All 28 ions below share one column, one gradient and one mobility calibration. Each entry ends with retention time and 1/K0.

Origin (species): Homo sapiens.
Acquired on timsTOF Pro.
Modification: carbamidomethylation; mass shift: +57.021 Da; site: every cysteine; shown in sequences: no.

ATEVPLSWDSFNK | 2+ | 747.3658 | 68.0 min | 1.007
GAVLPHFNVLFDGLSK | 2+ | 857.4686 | 82.9 min | 1.120
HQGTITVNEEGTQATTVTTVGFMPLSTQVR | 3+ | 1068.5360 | 72.1 min | 1.127
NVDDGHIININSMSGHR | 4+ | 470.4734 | 42.8 min | 0.807
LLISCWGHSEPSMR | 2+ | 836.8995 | 53.2 min | 1.112
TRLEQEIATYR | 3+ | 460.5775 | 38.6 min | 0.765
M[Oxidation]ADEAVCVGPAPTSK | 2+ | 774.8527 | 34.0 min | 1.009
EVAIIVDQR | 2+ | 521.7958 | 42.2 min | 0.859
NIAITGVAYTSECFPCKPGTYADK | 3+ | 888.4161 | 62.5 min | 1.068
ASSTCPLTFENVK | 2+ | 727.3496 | 47.8 min | 0.992
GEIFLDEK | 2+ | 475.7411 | 43.2 min | 0.813
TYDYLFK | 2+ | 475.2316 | 51.7 min | 0.806
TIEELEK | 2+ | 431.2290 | 26.7 min | 0.794
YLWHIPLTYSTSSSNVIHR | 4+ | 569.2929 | 66.8 min | 0.859
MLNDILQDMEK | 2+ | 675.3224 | 72.4 min | 1.000
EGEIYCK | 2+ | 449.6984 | 18.6 min | 0.792
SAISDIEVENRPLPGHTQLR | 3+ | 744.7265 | 48.5 min | 0.937
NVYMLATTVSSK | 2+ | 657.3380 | 51.1 min | 0.954
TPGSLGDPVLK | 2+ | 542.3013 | 39.9 min | 0.859
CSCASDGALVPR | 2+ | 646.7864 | 31.4 min | 0.923
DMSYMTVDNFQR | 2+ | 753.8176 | 59.5 min | 1.005
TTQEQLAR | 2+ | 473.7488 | 13.1 min | 0.796
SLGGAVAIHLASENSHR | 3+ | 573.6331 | 39.5 min | 0.881
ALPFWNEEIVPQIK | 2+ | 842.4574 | 89.7 min | 1.059
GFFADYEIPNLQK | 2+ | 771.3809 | 76.5 min | 1.035
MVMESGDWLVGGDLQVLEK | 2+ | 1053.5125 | 91.7 min | 1.169
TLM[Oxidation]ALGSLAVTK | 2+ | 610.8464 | 55.7 min | 0.984
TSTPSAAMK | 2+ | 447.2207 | 16.6 min | 0.773